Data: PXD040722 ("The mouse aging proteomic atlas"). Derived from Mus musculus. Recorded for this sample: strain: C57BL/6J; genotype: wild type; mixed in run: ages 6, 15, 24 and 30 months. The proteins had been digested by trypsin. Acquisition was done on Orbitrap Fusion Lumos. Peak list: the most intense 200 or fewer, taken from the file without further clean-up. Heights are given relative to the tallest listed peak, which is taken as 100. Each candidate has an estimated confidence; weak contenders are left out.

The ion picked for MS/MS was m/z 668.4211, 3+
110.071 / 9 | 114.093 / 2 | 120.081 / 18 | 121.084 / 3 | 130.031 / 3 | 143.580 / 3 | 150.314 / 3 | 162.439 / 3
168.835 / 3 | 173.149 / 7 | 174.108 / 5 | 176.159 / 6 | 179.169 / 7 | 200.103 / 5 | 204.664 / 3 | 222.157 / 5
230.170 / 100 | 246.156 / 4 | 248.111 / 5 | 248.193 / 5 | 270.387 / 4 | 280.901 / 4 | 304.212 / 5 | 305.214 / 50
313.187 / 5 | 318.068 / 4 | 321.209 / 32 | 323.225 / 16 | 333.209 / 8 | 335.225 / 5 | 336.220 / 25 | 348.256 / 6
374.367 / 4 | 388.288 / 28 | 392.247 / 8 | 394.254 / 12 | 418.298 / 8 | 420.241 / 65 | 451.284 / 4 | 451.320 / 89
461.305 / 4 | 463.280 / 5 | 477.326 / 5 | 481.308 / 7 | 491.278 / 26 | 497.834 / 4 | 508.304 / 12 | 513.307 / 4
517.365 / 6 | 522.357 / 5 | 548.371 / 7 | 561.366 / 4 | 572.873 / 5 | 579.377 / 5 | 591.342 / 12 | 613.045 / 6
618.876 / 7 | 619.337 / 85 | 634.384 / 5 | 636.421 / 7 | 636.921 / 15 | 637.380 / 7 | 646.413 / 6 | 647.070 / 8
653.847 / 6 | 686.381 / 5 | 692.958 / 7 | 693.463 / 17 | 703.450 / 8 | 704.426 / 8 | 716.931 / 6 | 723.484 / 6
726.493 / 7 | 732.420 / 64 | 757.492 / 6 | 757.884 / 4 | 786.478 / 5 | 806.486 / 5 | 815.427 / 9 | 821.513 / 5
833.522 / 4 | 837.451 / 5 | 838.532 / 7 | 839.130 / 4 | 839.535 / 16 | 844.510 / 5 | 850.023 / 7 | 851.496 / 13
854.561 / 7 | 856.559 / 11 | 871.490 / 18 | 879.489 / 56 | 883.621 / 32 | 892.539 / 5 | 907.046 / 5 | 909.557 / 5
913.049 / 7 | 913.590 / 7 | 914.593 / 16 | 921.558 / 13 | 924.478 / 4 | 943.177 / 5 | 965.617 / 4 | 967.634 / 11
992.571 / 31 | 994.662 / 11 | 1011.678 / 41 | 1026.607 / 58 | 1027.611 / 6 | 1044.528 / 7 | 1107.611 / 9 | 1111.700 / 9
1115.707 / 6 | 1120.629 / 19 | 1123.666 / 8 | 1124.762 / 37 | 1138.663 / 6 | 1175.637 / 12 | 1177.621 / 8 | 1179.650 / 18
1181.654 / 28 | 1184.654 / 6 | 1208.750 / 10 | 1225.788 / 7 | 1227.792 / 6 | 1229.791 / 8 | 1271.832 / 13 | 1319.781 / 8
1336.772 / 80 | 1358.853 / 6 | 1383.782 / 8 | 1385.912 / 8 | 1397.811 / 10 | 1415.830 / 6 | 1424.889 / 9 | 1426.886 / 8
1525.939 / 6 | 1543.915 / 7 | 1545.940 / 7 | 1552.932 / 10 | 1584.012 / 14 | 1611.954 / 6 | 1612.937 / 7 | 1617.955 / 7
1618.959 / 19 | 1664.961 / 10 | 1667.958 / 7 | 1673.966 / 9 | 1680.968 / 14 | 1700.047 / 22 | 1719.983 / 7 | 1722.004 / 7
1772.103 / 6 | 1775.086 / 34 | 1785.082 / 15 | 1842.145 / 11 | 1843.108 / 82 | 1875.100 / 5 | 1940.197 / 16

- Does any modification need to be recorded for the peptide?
  Yes, list a TMTpro tag on the N-terminus, a TMTpro tag on K8 and a TMTpro tag on K9.

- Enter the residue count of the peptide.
  9 amino acid residues.

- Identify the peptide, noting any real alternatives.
  [TMTpro]-DAQLFIQK[TMTpro]K[TMTpro] (prob. 99%)

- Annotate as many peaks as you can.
  F immonium 120.08, F immonium isotope 121.08, intact tag 305.21, internal AQL 313.19, a1 392.25, b1 420.24, y1 451.32, a2 463.28, b2 491.28, y3-NH3 2+ 497.83, a3 591.34, b3 619.34, y5 2+ 636.42, y6 2+ 692.96, a4 704.43, b4 732.42, a5 851.50, b5 879.49, y2 883.62, b6 992.57, y3-NH3 994.66, y3 1011.68, b7 1120.63, y4 1124.76, y5 1271.83, b8 1552.93, y8 1584.01

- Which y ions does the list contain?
  y1, y2, y3, y4, y5, y6 and y8.

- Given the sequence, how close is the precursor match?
  m/z calculated: 668.4205. Resulting error: +0.9 ppm.

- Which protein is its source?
  Catalase (Cat, P24270), residues 469 to 477; the same sequence is also encoded elsewhere (other genes: 1).

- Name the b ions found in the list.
  b1, b2, b3, b4, b5, b6, b7 and b8.